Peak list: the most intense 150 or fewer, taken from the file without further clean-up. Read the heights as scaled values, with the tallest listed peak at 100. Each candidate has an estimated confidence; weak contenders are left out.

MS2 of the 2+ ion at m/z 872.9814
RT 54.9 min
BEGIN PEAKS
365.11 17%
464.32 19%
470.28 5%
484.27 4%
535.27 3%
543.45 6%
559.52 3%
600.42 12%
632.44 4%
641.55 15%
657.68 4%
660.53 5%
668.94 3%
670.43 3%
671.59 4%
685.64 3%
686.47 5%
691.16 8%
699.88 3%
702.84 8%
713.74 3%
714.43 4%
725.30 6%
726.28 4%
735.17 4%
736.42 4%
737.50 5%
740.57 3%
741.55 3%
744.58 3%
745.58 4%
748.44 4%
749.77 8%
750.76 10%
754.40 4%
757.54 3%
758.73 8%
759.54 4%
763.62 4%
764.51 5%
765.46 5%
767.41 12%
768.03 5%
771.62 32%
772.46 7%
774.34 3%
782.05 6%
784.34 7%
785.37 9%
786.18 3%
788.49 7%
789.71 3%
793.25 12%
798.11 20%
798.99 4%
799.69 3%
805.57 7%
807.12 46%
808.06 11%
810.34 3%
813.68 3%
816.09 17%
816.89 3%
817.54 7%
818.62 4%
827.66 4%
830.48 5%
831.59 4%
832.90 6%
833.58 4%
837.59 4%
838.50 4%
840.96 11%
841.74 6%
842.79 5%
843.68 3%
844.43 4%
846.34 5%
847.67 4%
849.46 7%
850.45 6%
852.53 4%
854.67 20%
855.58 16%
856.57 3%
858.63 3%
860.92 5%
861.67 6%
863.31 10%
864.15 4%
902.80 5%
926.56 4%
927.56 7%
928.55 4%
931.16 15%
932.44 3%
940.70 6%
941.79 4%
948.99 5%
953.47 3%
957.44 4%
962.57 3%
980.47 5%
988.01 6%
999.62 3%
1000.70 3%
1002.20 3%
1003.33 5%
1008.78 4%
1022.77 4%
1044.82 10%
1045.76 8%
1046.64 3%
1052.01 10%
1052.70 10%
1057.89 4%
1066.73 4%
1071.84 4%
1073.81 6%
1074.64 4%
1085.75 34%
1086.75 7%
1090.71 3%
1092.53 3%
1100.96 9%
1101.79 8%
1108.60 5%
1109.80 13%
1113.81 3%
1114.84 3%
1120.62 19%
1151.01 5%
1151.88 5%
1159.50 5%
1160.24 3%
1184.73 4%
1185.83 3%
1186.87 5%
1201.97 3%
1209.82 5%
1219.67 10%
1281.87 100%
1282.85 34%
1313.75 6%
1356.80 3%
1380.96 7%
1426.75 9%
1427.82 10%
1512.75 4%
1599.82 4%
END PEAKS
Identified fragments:
559.52 y5
788.49 y8 +GTA
1085.75 y11 +PLS
1184.73 y12 +V
1281.87 y13 +P
641.55 y13 2+
1380.96 y14 +V
691.16 y14 2+
816.09 y16 2+ +SY
365.11 b3 +NSY
464.32 b4 +V
660.53 b6 +PV
757.54 b7 +P
1356.80 b14
771.62 y8-NH3
807.12 y16-H2O 2+
852.53 b8-H2O
772.46 y8-NH3 isotope
1086.75 y11 isotope
1185.83 y12 isotope
1282.85 y13 isotope
ID: NSYVPVPLSGTAAVTLR
Confidence: firm
Also possible: none
Theoretical neutral mass: 1743.9519 Da
Error: -2.1 ppm
Share of listed intensity explained: 34%
Backbone bonds with an ion: 9 of 16
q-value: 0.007
Residues the ladder does not order: S2-Y3, L8-S9, G10-A12, A13-V14, T15-R17

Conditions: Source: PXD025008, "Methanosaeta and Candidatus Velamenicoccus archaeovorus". Recorded for this sample: run type: fraction series; organism: Methanosaeta and Candidatus Velamenicoccus archaeovorus (enrichment culture); material: cells; medium: methanogenic medium with limonene as carbon source; fraction: gel slice 10. Protease used: trypsin. Acquisition: CID on LTQ Orbitrap Velos. MS2 resolution: low (0.5 m/z tolerance).